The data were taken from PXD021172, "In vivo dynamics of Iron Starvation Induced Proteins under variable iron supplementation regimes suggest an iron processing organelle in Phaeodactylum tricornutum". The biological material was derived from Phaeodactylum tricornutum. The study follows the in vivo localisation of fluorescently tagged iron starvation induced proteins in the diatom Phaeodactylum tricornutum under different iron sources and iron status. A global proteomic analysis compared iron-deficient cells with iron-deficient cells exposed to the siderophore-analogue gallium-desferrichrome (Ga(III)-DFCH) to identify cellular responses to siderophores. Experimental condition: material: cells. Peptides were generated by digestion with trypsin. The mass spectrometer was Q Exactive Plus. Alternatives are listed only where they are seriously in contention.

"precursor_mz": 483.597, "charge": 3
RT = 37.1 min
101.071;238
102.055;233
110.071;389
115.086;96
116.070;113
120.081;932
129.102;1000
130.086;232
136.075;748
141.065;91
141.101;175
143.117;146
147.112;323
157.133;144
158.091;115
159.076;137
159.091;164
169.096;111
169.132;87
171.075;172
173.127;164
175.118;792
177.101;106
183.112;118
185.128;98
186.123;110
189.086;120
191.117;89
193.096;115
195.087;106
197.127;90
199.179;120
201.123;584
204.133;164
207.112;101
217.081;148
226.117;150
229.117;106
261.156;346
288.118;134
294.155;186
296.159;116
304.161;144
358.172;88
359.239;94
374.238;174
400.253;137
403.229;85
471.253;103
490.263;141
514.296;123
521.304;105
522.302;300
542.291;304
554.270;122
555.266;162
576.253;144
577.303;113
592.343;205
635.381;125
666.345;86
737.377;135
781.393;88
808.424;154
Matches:
  [Carbamidomethyl]-KGDIAVSEAFLNK	moderate, 65%
  KGD[Carbamidomethyl]IAVSEAFLNK	very weak, 20%
  K[Carbamidomethyl]GDIAVSEAFLNK	very weak, 5%
Same sequence; the site is what is uncertain.
Organism: Phaeodactylum tricornutum
Ion assignments, taking the likeliest candidate: y(1) 147.112, y(2) 261.156, y(3) 374.238, y(4) 521.304, y(5) 592.343, y(7) 808.424, b(1) 186.123, b(3) 358.172, b(4) 471.253, b(5) 542.291, y(1)-18 129.102, y(1)-17 130.086, b(2)-17 226.117, b(3)-17^2 171.075, a(5) 514.296, internal SEA 288.118, immonium E 102.055, immonium F 120.081